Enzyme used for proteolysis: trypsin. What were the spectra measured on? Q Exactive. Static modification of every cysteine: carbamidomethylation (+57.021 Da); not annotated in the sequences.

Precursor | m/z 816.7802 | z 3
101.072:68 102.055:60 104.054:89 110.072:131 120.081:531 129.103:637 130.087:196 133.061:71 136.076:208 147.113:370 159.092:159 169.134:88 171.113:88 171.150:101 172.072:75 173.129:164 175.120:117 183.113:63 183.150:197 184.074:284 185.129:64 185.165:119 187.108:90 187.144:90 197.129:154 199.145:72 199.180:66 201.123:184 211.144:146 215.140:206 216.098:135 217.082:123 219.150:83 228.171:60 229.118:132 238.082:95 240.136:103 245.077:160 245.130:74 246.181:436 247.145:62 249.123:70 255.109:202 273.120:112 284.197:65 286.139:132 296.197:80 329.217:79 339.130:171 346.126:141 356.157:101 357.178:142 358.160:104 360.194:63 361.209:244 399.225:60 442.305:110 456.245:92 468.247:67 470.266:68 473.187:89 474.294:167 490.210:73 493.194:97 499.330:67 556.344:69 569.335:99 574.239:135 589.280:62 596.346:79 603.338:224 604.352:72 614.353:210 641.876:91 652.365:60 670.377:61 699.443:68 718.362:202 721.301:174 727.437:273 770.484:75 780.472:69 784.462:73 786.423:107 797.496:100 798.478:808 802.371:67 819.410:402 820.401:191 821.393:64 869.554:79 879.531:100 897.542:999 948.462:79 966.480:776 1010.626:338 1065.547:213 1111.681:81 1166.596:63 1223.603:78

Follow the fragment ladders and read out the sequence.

In neutral form, the 3+ precursor at m/z 816.7802 has a mass of 2447.319 Da.

y series from the C-terminal end, starting value H2O + H+ (19.018):
y1 147.113: +128.095 = K
y2 246.181: +99.068 = V
y3 361.209: +115.028 = D
y4 474.294: +113.085 = L/I
y5 603.338: +129.044 = E
y6 718.362: +115.024 = D
y7 819.410: +101.048 = T
y8 966.480: +147.070 = F
y9 1065.547: +99.067 = V
y10 1166.596: +101.049 = T
Between the last y ion and the whole peptide (MH+): 1281.73 = an unassigned stretch

b series read N-terminus first; origin at a proton (1.007):
b 329.217: +328.210 = an unassigned stretch
b 442.305: +113.088 = L/I
b 499.330: +57.025 = G
b 614.353: +115.023 = D
b 727.437: +113.084 = L/I
b 798.478: +71.041 = A
b 897.542: +99.064 = V
b 1010.626: +113.084 = L/I
b 1111.681: +101.055 = T

Between the cleavages of b 1111.681 and y 1166.596, by the precursor mass: 171.06 = possibly G + N (order not shown)

Partial sequence: <328.210>LGDLAVLT<171.06>TVFTDELDVK. Any L could be I.

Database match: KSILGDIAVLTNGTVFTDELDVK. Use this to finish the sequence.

KSI accounts for the 328.210 gap (calc. 328.211).
NG accounts for the 171.06 gap (calc. 171.064).
Its calculated mass is 2447.316 Da, and the precursor gives 2447.319.

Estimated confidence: very high
Fragment assignments: immonium E (102.055); immonium F (120.081); y1-18 (129.103); y1-17 (130.087); y1 (147.113); LG internal (171.113); NG internal (172.072); SI-28 internal (173.129); SI-18 internal (183.113); IA internal (185.129); LT-28 internal (187.144); LT-18 internal (197.129); SI internal (201.123); LT internal (215.140); TN internal (216.098); TD internal (217.082); VF-28 internal (219.150); y2-18 (228.171); DI internal (229.118); DE internal (245.077); y2 (246.181); VF internal (247.145); FT internal (249.123); TNG-18 internal (255.109); TNG internal (273.120); ILG internal (284.197); LGD internal (286.139); b3 (329.217); TDE internal (346.126); GDIA internal (357.178); DEL internal (358.160); y3 (361.209); ILGD internal (399.225); b4 (442.305); DELD internal (473.187); y4 (474.294); FTDE internal (493.194); b5 (499.330); b11(2+) (556.344); b6-18 (596.346); y5 (603.338); b12-18(2+) (604.352); b6 (614.353); b13(2+) (641.876); a7 (699.443); y6 (718.362); b7 (727.437); a8 (770.484); b8-18 (780.472); b8 (798.478); y7 (819.410); b9-18 (879.531); b9 (897.542); y8-18 (948.462); y8 (966.480); b10 (1010.626); y9 (1065.547); b11 (1111.681); y10 (1166.596)